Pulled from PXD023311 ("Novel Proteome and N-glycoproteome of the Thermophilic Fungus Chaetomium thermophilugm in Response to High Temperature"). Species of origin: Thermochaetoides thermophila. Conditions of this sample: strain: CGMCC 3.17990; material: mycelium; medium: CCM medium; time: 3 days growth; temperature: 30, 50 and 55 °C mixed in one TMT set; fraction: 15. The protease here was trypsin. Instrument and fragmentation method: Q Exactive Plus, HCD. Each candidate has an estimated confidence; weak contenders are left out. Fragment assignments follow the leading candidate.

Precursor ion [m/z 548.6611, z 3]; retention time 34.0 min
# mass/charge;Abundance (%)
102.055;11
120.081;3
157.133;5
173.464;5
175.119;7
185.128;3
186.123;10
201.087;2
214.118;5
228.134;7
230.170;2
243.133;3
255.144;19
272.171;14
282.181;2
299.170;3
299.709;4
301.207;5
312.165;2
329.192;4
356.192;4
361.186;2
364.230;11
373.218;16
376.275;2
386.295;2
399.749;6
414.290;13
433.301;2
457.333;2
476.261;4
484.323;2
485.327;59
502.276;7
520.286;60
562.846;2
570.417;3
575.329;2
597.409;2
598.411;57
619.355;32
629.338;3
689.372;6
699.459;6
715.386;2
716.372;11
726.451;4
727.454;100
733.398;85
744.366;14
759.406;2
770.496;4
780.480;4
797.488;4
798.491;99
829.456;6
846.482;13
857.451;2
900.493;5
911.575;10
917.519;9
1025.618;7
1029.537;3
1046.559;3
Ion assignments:
175.12  y1 +R
272.17  y2 +P
373.22  y3 +T
520.29  y4 +F
619.36  y5 +V
733.40  y6 +N
846.48  y7 +I
917.52  y8 +A
1046.56  y9 +E
301.21  b1 +(+229.16)-A
414.29  b2 +L
485.33  b3 +A
598.41  b4 +L
727.45  b5 +E
798.49  b6 +A
911.58  b7 +I
1025.62  b8 +N
255.14  y2-NH3
356.19  y3-NH3
502.28  y4-H2O
715.39  y6-H2O
716.37  y6-NH3
829.46  y7-NH3
900.49  y8-NH3
1029.54  y9-NH3
780.48  b6-H2O
386.30  a2
457.33  a3
570.42  a4
699.46  a5
770.50  a6
157.13  internal LA-CO
185.13  internal LA
186.12  internal NV-CO
201.09  internal EA
214.12  internal NV
228.13  internal IN
243.13  internal LE
299.17  internal AIN
361.19  internal NVF
102.06  imm E
120.08  imm F
230.17  intact tag
Assignment: (+229.16)-ALALEAINVFTPR
Estimated probability: 99%
Calculated monoisotopic mass: 1642.9609 Da
Precursor error: +0.3 ppm
Protein's organism: Chaetomium thermophilum
Measured neutral mass: 1642.961 Da
Stretches of unproven order: none